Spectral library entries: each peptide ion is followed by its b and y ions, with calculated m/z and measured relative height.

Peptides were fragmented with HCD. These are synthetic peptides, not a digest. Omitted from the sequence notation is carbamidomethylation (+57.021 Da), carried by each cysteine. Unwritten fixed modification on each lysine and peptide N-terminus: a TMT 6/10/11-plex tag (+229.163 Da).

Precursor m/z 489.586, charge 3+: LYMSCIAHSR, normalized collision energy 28
175.119 (Intensität 16) <y1>
200.109 (Intensität 14) <y3(2+)>
235.627 (Intensität 15) <y4(2+)>
262.151 (Intensität 14) <y2>
292.169 (Intensität 11) <y5(2+)>
343.254 (Intensität 10) <b1>
372.185 (Intensität 6) <y6(2+)>
399.210 (Intensität 40) <y3>
415.701 (Intensität 5) <y7(2+)>
470.247 (Intensität 100) <y4>
506.318 (Intensität 48) <b2>
583.331 (Intensität 37) <y5>
603.304 (Intensität 4) <b8(2+)>
637.358 (Intensität 32) <b3>
724.390 (Intensität 25) <b4>
743.362 (Intensität 16) <y6>
830.394 (Intensität 13) <y7>
884.421 (Intensität 41) <b5>
1068.542 (Intensität 5) <b7>

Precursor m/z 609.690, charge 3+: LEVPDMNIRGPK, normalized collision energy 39
237.168 (Intensität 4) <y2(2+)>
265.679 (Intensität 1) <y3(2+)>
343.254 (Intensität 20) <b1>
343.729 (Intensität 4) <y4(2+)>
376.276 (Intensität 14) <y1>
400.271 (Intensität 5) <y5(2+)>
457.293 (Intensität 2) <y6(2+)>
472.297 (Intensität 51) <b2>
473.328 (Intensität 17) <y2>
522.813 (Intensität 100) <y7(2+)>
530.350 (Intensität 39) <y3>
571.365 (Intensität 36) <b3>
580.326 (Intensität 1) <y8(2+)>
628.853 (Intensität 23) <y9(2+)>
649.360 (Intensität 7) <b9(2+)>
668.418 (Intensität 2) <b4>
677.871 (Intensität 2) <b10(2+)>
678.387 (Intensität 15) <y10(2+)>
686.451 (Intensität 2) <y4>
742.908 (Intensität 10) <y11(2+)>
783.445 (Intensität 40) <b5>
914.485 (Intensität 4) <b6>
1028.528 (Intensität 7) <b7>
1044.619 (Intensität 3) <y7>
1159.646 (Intensität 1) <y8>
1256.698 (Intensität 11) <y9>

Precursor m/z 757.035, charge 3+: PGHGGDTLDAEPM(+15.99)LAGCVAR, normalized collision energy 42
175.119 (Intensität 23) <y1>
246.156 (Intensität 6) <y2>
261.155 (Intensität 25) <b3(2+)>
289.666 (Intensität 20) <b4(2+)>
318.177 (Intensität 22) <b5(2+)>
345.224 (Intensität 5) <y3>
375.690 (Intensität 100) <b6(2+)>
384.244 (Intensität 24) <b2>
426.214 (Intensität 40) <b7(2+)>
482.756 (Intensität 4) <b8(2+)>
495.747 (Intensität 5) <y9(2+)>
505.255 (Intensität 4) <y4>
521.303 (Intensität 30) <b3>
540.270 (Intensität 57) <b9(2+)>
562.277 (Intensität 28) <y5>
575.788 (Intensität 4) <b10(2+)>
578.325 (Intensität 10) <b4>
633.314 (Intensität 37) <y6>
635.346 (Intensität 6) <b5>
746.398 (Intensität 32) <y7>
750.373 (Intensität 27) <b6>
851.421 (Intensität 7) <b7>
893.433 (Intensität 3) <y8>
964.505 (Intensität 3) <b8>
990.486 (Intensität 4) <y9>
1079.532 (Intensität 15) <b9>
1150.569 (Intensität 3) <b10>
1279.612 (Intensität 3) <b11>

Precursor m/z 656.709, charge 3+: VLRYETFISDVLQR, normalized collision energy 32
175.119 (Intensität 27) <y1>
299.716 (Intensität 7) <b3(2+)>
445.768 (Intensität 20) <b5(2+)>
515.330 (Intensität 47) <y4>
569.827 (Intensität 13) <b7(2+)>
626.369 (Intensität 13) <b8(2+)>
717.389 (Intensität 27) <y6>
727.398 (Intensität 100) <b10(2+)>
776.932 (Intensität 27) <b11(2+)>
830.473 (Intensität 13) <y7>
833.474 (Intensität 13) <b12(2+)>
897.504 (Intensität 7) <b13(2+)>
1078.589 (Intensität 7) <y9>

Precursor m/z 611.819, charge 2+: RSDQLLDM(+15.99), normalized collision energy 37
166.053 (Intensität 18) <y1>
281.080 (Intensität 14) <y2>
358.698 (Intensität 47) <b4(2+)>
386.271 (Intensität 3) <b1>
394.164 (Intensität 2) <y3>
415.240 (Intensität 36) <b5(2+)>
471.782 (Intensität 28) <b6(2+)>
473.303 (Intensität 1) <b2>
529.296 (Intensität 100) <b7(2+)>
588.330 (Intensität 34) <b3>
716.389 (Intensität 22) <b4>
829.473 (Intensität 23) <b5>
942.557 (Intensität 8) <b6>
1057.584 (Intensität 9) <b7>

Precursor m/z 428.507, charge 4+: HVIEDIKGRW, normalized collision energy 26
184.118 (Intensität 3) <b1(2+)>
233.652 (Intensität 5) <b2(2+)>
290.194 (Intensität 3) <b3(2+)>
354.716 (Intensität 3) <b4(2+)>
367.229 (Intensität 42) <b1>
388.242 (Intensität 4) <y4(2+)>
412.229 (Intensität 2) <b5(2+)>
415.910 (Intensität 2) <y8(3+)>
418.220 (Intensität 2) <y3>
444.784 (Intensität 11) <y5(2+)>
466.298 (Intensität 39) <b2>
502.298 (Intensität 25) <y6(2+)>
566.819 (Intensität 100) <y7(2+)>
579.382 (Intensität 2) <b3>
623.361 (Intensität 37) <y8(2+)>
672.896 (Intensität 3) <y9(2+)>
823.451 (Intensität 1) <b5>

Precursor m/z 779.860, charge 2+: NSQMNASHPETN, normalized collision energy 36
133.061 (Intensität 12) <y1>
234.108 (Intensität 51) <y2>
344.213 (Intensität 15) <b1>
431.245 (Intensität 9) <b2>
460.204 (Intensität 89) <y4>
550.261 (Intensität 34) <b8(2+)>
559.304 (Intensität 33) <b3>
597.263 (Intensität 7) <y5>
598.788 (Intensität 9) <b9(2+)>
663.309 (Intensität 29) <b10(2+)>
690.344 (Intensität 21) <b4>
713.833 (Intensität 13) <b11(2+)>
804.387 (Intensität 43) <b5>
875.424 (Intensität 66) <b6>
962.456 (Intensität 100) <b7>
1099.515 (Intensität 38) <b8>

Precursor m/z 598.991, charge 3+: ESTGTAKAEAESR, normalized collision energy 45
175.119 (Intensität 47) <y1>
262.151 (Intensität 100) <y2>
359.213 (Intensität 32) <b1>
391.194 (Intensität 4) <y3>
446.245 (Intensität 16) <b2>
462.231 (Intensität 29) <y4>
510.288 (Intensität 3) <y7(2+)>
545.806 (Intensität 6) <y8(2+)>
547.292 (Intensität 8) <b3>
567.332 (Intensität 24) <b7(2+)>
591.273 (Intensität 6) <y5>
596.330 (Intensität 2) <y9(2+)>
602.851 (Intensität 14) <b8(2+)>
604.314 (Intensität 13) <b4>
624.841 (Intensität 6) <y10(2+)>
662.310 (Intensität 14) <y6>
667.372 (Intensität 24) <b9(2+)>
675.365 (Intensität 4) <y11(2+)>
702.890 (Intensität 8) <b10(2+)>
705.362 (Intensität 15) <b5>
718.881 (Intensität 9) <y12(2+)>
767.412 (Intensität 6) <b11(2+)>
776.399 (Intensität 11) <b6>
810.928 (Intensität 6) <b12(2+)>
1019.568 (Intensität 3) <y7>

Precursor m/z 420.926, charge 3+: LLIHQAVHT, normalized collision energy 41
120.066 (Intensität 6) <y1>
257.124 (Intensität 13) <y2>
343.254 (Intensität 87) <b1>
353.744 (Intensität 16) <b4(2+)>
356.193 (Intensität 1) <y3>
417.774 (Intensität 19) <b5(2+)>
427.230 (Intensität 2) <y4>
453.292 (Intensität 3) <b6(2+)>
456.338 (Intensität 100) <b2>
569.422 (Intensität 73) <b3>
706.481 (Intensität 17) <b4>
834.540 (Intensität 1) <b5>

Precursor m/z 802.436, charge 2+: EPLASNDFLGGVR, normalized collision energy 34
175.119 (Intensität 15) <y1>
274.187 (Intensität 1) <y2>
359.213 (Intensität 100) <b1>
388.230 (Intensität 5) <y4>
456.266 (Intensität 5) <b2>
501.314 (Intensität 3) <y5>
569.350 (Intensität 9) <b3>
623.333 (Intensität 5) <y12(2+)>
640.387 (Intensität 10) <b4>
648.383 (Intensität 38) <y6>
763.410 (Intensität 2) <y7>
841.462 (Intensität 2) <b6>
877.453 (Intensität 2) <y8>
956.489 (Intensität 17) <b7>
964.485 (Intensität 7) <y9>
1035.522 (Intensität 8) <y10>
1103.557 (Intensität 4) <b8>
1148.606 (Intensität 2) <y11>
1216.641 (Intensität 2) <b9>
1245.659 (Intensität 36) <y12>
1273.663 (Intensität 1) <b10>
1330.684 (Intensität 1) <b11>
1429.752 (Intensität 2) <b12>